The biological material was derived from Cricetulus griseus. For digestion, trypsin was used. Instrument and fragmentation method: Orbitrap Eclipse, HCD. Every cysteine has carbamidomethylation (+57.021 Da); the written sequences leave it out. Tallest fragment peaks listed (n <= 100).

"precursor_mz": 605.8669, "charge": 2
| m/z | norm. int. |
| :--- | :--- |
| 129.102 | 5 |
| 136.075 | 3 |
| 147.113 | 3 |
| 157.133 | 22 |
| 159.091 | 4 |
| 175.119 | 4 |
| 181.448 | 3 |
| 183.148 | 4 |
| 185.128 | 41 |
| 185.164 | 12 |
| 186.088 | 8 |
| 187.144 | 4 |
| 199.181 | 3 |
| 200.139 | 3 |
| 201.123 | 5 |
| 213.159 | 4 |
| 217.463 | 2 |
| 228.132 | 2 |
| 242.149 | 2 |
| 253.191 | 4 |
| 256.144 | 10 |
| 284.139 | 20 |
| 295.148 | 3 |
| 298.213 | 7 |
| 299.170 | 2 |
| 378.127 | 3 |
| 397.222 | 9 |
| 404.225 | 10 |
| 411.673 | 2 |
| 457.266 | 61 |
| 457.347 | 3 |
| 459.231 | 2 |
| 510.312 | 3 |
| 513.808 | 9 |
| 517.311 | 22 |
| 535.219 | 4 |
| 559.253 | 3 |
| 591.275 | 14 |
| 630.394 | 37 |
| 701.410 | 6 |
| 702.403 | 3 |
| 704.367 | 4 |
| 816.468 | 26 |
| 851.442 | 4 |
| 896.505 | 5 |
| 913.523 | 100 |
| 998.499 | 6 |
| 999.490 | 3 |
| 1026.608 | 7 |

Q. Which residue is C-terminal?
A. The residue is arginine (R).

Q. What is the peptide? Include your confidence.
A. ALLPWLLTQR 99%

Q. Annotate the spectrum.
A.
913.52: y7
457.27: y7^2
185.13: b2
630.39: y5
816.47: y6
157.13: a2
517.31: y4
284.14: int. PW
256.14: int. PW-28
404.23: y3
397.22: int. LPW
513.81: y8^2
1026.61: y8
298.21: b3
896.51: y7-17
159.09: imm W
175.12: y1

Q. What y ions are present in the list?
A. y1, y3, y4, y5, y6, y7 and y8.